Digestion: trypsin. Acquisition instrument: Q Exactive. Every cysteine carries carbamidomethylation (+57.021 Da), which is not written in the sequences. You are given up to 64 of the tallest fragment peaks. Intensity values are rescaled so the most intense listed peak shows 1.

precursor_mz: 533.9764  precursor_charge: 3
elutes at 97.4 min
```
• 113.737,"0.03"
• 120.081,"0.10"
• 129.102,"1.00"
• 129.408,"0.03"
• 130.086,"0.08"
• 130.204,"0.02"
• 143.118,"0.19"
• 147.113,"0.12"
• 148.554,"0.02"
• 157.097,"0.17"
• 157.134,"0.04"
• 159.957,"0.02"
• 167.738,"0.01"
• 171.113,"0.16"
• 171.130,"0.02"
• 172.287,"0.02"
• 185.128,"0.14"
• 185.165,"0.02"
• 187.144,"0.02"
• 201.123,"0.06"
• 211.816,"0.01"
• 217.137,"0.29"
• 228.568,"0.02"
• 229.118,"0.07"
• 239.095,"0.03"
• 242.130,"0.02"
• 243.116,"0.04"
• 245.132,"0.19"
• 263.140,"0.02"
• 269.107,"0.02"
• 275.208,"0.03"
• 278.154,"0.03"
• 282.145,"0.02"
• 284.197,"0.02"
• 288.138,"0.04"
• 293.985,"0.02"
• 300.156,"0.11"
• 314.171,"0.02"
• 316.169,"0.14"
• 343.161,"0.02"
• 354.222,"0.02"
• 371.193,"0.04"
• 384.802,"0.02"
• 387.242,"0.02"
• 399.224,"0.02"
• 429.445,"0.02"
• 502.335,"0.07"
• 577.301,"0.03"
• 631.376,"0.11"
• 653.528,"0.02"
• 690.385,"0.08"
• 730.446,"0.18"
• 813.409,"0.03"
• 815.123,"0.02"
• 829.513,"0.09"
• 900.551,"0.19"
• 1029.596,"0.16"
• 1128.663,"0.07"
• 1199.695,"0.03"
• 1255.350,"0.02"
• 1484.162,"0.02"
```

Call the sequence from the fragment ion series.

The precursor, m/z 533.9764 with charge state 3+, has neutral mass 1598.907 Da.

Starting from water plus a proton (19.018), the y series reads from the C-terminus:
y1 147.113: +128.095 = K
y2 275.208: +128.095 = K
y4 502.335: +227.127 = a gap that fits A + R, or L/I + N, or Q + V (order open)
y5 631.376: +129.041 = E
y6 730.446: +99.070 = V
y7 829.513: +99.067 = V
y8 900.551: +71.038 = A
y9 1029.596: +129.045 = E
y10 1128.663: +99.067 = V
y11 1199.695: +71.032 = A
Step from the final y ion to the whole peptide (MH+): 400.22 = a stretch that the mass alone does not identify

Take a proton (1.007) as the start and read the b series from the N-terminus:
b 157.097: +156.090 = a gap that fits R, or G + V (order open)
b 288.138: +131.041 = M

The complement of y 1199.695 lies 113.09 from b 288.138: L/I

So far the sequence reads [156.090]MLAVEAVVE[227.127]KK, with masses in place of the unread parts. L stands for leucine or isoleucine, which have the same mass.

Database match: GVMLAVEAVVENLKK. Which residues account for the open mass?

156.090 = GV (calculated 156.090)
227.127 = NL (calculated 227.127)
The whole peptide comes to 1598.907 Da, against 1598.907 measured.

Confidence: near certain
Ions assigned:
147.11,y1
275.21,y2
502.34,y4
631.38,y5
730.45,y6
829.51,y7
900.55,y8
1029.60,y9
1128.66,y10
1199.70,y11
157.10,b2
288.14,b3
130.09,y1-NH3
129.10,a2
143.12,int AV-CO
157.13,int LA-CO
171.11,int AV
185.13,int LA
201.12,int VE-CO
217.14,int ML-CO
229.12,int VE
245.13,int ML
282.15,int AVE-H2O
284.20,int LAV
300.16,int AVE
316.17,int MLA
343.16,int VEN
371.19,int AVEA
399.22,int VEAV